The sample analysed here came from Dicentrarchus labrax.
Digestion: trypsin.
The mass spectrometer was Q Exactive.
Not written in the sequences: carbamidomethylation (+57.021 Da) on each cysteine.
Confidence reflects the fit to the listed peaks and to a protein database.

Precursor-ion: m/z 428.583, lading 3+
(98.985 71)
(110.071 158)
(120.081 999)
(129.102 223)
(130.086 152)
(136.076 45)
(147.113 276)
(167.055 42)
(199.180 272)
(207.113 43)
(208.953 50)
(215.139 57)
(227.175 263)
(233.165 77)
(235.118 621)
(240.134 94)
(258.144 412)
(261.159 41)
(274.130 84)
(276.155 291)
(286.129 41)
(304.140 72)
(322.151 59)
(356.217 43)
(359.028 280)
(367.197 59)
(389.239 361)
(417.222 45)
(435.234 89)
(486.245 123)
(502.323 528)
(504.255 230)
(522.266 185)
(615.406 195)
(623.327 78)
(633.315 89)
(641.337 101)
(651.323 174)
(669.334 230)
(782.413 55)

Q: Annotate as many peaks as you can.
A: 120.081 (F immonium), 235.118 (b2+), 502.323 (y4+), 258.144 (y2-H2O+), 389.239 (y3+), 276.155 (y2+), 147.113 (y1+), 199.180 (internal-IL-CO), 227.175 (internal-IL), 504.255 (b5-H2O+), 669.334 (b6+), 129.102 (y1-H2O+), 615.406 (y5+), 522.266 (b5+), 651.323 (b6-H2O+), 110.071 (H immonium), 130.086 (y1-NH3+), 641.337 (a6+), 435.234 (b4+), 233.165 (internal-FI-CO), 304.140 (b3-H2O+), 322.151 (b3+), 782.413 (b7+), 417.222 (b4-H2O+), 356.217 (internal-LLE), 261.159 (internal-FI)

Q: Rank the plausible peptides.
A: HPSLSFILLEK
How sure: almost certain

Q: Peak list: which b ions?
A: b2, b3, b4, b5, b6 and b7.

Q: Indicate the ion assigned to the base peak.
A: m/z 120.081 is labelled F immonium, which refers to the immonium ion of phenylalanine.

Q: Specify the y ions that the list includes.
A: y1, y2, y3, y4 and y5.

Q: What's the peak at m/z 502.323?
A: Ion: y4+. m/z: 502.323. Corresponds to the last 4 residues (LLEK), charge 1+.